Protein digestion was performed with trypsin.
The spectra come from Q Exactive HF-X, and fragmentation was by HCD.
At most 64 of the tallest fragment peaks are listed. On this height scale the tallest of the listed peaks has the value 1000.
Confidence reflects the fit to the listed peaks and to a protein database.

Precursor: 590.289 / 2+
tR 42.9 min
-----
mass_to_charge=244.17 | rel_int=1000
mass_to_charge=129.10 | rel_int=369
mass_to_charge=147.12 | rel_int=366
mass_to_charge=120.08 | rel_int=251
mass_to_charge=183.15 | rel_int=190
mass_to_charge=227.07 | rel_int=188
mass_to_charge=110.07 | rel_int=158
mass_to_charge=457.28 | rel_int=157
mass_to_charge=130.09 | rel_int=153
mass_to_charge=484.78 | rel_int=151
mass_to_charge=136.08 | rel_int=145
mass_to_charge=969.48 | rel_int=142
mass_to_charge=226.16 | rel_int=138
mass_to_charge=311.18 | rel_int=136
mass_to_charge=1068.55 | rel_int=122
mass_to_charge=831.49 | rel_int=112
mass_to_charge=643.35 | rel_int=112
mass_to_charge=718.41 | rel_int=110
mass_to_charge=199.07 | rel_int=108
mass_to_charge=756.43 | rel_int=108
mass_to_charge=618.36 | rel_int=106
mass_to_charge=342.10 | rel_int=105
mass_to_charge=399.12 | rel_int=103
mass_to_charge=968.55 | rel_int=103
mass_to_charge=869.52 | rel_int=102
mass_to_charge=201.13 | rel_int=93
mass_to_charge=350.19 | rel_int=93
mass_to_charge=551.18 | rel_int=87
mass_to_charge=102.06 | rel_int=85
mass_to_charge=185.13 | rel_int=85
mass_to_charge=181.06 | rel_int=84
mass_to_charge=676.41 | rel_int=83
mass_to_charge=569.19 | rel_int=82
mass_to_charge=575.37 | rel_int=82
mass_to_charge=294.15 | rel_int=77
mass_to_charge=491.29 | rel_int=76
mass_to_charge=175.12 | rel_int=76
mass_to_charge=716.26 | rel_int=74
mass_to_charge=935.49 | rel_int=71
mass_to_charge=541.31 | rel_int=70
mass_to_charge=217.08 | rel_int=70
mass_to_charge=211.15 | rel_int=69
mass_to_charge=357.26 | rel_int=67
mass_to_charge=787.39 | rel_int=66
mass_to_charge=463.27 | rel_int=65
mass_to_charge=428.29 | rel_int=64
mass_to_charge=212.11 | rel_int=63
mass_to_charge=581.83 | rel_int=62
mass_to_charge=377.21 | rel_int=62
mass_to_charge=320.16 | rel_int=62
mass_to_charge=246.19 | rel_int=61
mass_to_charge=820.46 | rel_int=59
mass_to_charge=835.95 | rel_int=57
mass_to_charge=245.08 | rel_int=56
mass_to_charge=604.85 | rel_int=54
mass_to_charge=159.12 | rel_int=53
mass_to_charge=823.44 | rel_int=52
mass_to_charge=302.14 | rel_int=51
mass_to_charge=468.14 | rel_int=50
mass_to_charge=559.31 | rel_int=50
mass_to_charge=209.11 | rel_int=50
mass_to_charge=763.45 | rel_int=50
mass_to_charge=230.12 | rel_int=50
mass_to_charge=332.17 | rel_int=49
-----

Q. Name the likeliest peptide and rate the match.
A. EDDGSTFAIPK [very strong, 99%]

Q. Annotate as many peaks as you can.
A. 102.06 = a1 | 120.08 = Imm-F | 129.10 = y1-H2O | 130.09 = y1-NH3 | 147.12 = y1 | 217.08 = a2 | 226.16 = y2-H2O | 227.07 = b2-H2O | 244.17 = y2 | 245.08 = b2 | 320.16 = internal TFA | 342.10 = b3-H2O | 357.26 = y3 | 399.12 = b4-H2O | 428.29 = y4 | 575.37 = y5 | 676.41 = y6 | 763.45 = y7 | 820.46 = y8 | 935.49 = y9

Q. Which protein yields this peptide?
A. Putative transporter MmpL family (BTBSAS_40005, A0A2X0SAS8, Brochothrix thermosphacta), residues 774 to 784 (not unique: other genes encoding it, 1).